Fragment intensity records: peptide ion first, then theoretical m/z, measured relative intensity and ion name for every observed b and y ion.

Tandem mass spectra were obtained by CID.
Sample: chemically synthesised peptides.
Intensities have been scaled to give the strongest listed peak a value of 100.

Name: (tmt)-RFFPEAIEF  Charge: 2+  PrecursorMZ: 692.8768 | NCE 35
386.271 2 b1
389.234 2 b4^2
453.755 22 b5^2
489.274 22 b6^2
533.340 2 b2
545.816 32 b7^2
610.337 100 b8^2
680.408 6 b3
705.345 2 y6
906.503 5 b5
977.541 13 b6
1090.625 14 b7
1219.667 3 b8

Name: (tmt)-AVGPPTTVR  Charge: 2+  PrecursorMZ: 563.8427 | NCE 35
175.119 15 y1
274.187 6 y2
301.207 69 b1
335.698 2 y6^2
375.235 3 y3
400.276 65 b2
413.743 1 y8^2
457.297 60 b3
476.283 1 y4
554.350 7 b4
573.336 3 y5
670.388 47 y6
727.410 100 y7
752.450 22 b6
826.478 78 y8
853.498 32 b7
952.567 38 b8

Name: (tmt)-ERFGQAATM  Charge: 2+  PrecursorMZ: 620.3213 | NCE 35
251.106 18 y2
322.143 2 y3
359.213 14 b1
360.206 7 b4^2
393.180 2 y4
424.235 29 b5^2
441.219 2 y8^2
459.753 31 b6^2
495.272 100 b7^2
515.314 16 b2
521.239 3 y5
545.796 83 b8^2
578.260 6 y6
662.382 4 b3
719.404 5 b4
725.329 4 y7
847.462 33 b5
881.430 16 y8
918.500 13 b6
989.537 30 b7
1090.584 5 b8

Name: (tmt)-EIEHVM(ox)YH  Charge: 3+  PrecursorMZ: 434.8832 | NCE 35
156.077 17 y1
319.140 21 y2
351.655 21 y5^2
359.213 7 b1
369.703 83 b4^2
416.176 7 y6^2
419.237 100 b5^2
466.175 14 y3
472.297 14 b2
492.755 48 b6^2
565.244 28 y4
574.286 28 b7^2
601.339 45 b3
702.303 3 y5
738.398 10 b4

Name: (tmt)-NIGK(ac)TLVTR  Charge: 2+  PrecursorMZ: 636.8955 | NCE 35
276.167 8 y2
342.716 11 b4^2
344.213 59 b1
375.235 6 y3
393.240 14 b5^2
449.782 1 b6^2
457.297 33 b2
488.319 8 y4
499.316 2 b7^2
514.319 12 b3
549.840 7 b8^2
589.367 17 y5
684.424 25 b4
759.472 10 y6
785.472 50 b5
816.494 100 y7
898.556 51 b6
929.578 52 y8
997.624 44 b7
1098.672 39 b8

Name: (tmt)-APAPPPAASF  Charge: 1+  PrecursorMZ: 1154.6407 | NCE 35
469.297 12 b3
492.245 3 y5
566.350 2 b4
589.298 14 y6
686.351 100 y7
757.388 1 y8
831.493 6 b7
854.441 19 y9
902.530 13 b8
989.562 14 b9